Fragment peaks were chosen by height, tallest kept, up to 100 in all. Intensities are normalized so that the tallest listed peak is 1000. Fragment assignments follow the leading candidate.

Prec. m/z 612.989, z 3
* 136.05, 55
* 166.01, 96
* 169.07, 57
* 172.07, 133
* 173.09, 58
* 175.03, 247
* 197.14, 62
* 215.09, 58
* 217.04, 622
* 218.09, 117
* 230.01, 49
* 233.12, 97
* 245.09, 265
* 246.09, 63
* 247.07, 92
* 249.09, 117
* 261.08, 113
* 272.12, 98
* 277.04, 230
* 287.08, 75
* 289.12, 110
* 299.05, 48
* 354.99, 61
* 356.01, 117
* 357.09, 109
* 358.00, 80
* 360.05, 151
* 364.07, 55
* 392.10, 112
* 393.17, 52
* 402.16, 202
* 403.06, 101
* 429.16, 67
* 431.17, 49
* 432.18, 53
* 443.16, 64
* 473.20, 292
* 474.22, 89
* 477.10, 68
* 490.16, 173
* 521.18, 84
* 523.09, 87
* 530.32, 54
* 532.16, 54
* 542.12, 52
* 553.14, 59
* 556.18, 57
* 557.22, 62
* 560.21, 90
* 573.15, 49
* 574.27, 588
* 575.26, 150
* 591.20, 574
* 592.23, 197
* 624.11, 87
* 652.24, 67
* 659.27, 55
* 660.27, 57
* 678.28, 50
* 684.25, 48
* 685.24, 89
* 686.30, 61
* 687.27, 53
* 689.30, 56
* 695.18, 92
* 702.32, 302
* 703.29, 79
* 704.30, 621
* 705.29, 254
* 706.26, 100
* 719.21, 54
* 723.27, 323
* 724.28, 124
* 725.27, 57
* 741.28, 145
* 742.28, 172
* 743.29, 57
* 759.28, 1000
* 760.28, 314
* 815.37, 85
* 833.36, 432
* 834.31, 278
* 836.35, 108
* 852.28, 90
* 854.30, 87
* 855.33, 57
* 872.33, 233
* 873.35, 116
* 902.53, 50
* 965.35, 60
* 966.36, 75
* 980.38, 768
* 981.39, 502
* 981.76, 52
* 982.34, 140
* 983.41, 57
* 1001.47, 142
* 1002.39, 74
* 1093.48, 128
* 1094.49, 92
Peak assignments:
ion	m/z
y1 +R	175.03
y2 +N	289.12
y3 +I	402.16
y4 +A	473.20
y5 +T	574.27
y6 +Q	702.32
y7 +G	759.28
y8 +L	872.33
y9 +E	1001.47
b2 +VM(+15.99)	247.07
b3 +L	360.05
b4 +Y	523.09
b5 +E	652.24
b6 +A	723.27
b7 +I	836.35
b8 +E	965.35
y5-NH3	557.22
y6-NH3	685.24
y7-H2O	741.28
y7-NH3	742.28
imm. Y	136.05
y4 iso1	474.22
y5 iso1	575.26
y6 iso1	703.29
b6 iso1	724.28
y7-NH3 iso1	743.29
y7 iso1	760.28
y8 iso1	873.35
y9 iso1	1002.39
Top hit: VM(+15.99)LYEAIELGQTAINR
ID confidence: secure
Theoretical neutral mass: 1835.9451 Da; Backbone bonds with an ion: 14 of 15; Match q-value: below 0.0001; Species: Trichodesmium erythraeum; Measured neutral mass: 1835.945 Da

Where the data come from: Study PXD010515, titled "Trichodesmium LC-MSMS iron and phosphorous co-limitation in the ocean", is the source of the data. The specimen is from Trichodesmium erythraeum IMS101. Proteins were subjected to digestion with trypsin. The experiment used Orbitrap Fusion as its mass spectrometer. Low-resolution MS/MS; allow 0.5 m/z on fragment masses.